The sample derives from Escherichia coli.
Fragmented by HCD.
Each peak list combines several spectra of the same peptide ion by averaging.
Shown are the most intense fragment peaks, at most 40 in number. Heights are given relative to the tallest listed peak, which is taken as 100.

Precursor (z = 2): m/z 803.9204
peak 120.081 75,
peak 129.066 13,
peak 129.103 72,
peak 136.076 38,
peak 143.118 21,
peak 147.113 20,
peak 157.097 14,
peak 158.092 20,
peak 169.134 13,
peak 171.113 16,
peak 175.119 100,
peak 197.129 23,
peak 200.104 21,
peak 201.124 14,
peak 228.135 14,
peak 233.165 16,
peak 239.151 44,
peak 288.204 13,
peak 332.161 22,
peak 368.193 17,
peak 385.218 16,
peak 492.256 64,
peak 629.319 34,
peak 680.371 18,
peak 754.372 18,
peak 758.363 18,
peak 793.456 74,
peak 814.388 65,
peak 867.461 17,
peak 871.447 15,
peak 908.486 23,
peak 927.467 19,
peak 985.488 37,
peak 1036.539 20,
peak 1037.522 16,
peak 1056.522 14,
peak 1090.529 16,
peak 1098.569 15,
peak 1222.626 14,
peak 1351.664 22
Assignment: VREWQDIYTQLR - 99%
Modified residues: none
Elemental formula: C72H111N21O21
Calculated monoisotopic mass: 1605.8263 Da
Protein match: ATP-dependent RNA helicase HrpA (hrpA, P43329)
Residues: 591-602
Residues the ladder does not order: V1-R2, T9-Q10
Labelled peaks:
y1 175.119
y6 793.456
b6 814.388
b2-NH3 239.151
immonium Y 136.076
y7 908.486
y10 1351.664
y1-NH3 158.092
y8 1036.539
b7 927.467
y5 680.371
b3-NH3 368.193
b8 1090.529
b3 385.218
y9 1222.626
y2 288.204